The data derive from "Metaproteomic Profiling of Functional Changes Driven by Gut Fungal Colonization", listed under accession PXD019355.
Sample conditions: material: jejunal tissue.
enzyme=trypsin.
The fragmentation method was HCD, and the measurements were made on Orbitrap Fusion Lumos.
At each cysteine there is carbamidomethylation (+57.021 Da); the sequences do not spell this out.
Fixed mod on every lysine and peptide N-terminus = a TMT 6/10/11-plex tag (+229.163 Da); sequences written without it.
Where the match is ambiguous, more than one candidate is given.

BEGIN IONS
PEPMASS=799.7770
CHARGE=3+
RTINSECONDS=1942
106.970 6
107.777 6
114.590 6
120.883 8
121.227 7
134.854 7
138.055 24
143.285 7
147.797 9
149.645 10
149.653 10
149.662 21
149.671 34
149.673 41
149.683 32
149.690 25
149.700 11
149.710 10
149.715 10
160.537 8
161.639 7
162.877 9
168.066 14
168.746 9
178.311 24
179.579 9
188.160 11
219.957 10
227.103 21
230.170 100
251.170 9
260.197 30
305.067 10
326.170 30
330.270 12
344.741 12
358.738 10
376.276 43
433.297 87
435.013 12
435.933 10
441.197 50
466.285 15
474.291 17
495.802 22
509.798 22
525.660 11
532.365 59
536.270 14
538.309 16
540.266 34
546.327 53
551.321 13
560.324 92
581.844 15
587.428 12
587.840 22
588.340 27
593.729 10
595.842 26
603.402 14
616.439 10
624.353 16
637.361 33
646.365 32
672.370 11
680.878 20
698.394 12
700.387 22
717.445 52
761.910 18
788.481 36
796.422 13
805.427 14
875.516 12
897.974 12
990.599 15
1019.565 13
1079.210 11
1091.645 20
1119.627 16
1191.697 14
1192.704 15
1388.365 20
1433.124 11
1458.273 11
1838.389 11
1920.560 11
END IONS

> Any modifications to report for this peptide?
No, none.

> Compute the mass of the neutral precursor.
2396.309 Da, found by subtracting 1.00728 from the m/z and multiplying the difference by 3.

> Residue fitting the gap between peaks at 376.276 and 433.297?
It works out to 57.021, which fits glycine (G) (residue mass 57.021).

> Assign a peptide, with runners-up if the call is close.
KEGTGSTATSSGSAGGAVGK
ID confidence: high, 99%

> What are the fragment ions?
376.276 (y1 +K); 433.297 (y2 +G); 532.365 (y3 +V); 603.402 (y4 +A); 717.445 (y6 +GG); 788.481 (y7 +A); 875.516 (y8 +S); 1019.565 (y10 +SG); 587.428 (b1 +K); 358.738 (b2²⁺ +E); 466.285 (b5²⁺ +GTG); 509.798 (b6²⁺ +S); 560.324 (b7²⁺ +T); 595.842 (b8²⁺ +A); 646.365 (b9²⁺ +T); 761.910 (b12²⁺ +SSG); 805.427 (b13²⁺ +S); 551.321 (b7-H2O²⁺); 637.361 (b9-H2O²⁺); 680.878 (b10-H2O²⁺); 796.422 (b13-H2O²⁺); 230.170 (tag ion)

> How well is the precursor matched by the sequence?
m/z calculated: 799.7778. Resulting error: -1.0 ppm.

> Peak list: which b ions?
b1, b2, b5, b6, b7, b8, b9, b12 and b13.

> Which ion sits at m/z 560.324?
The signal at m/z 560.324 is annotated b7²⁺: the first 7 residues (KEGTGST), charge 2+.

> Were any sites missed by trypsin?
Number missed: 1, directly after K1.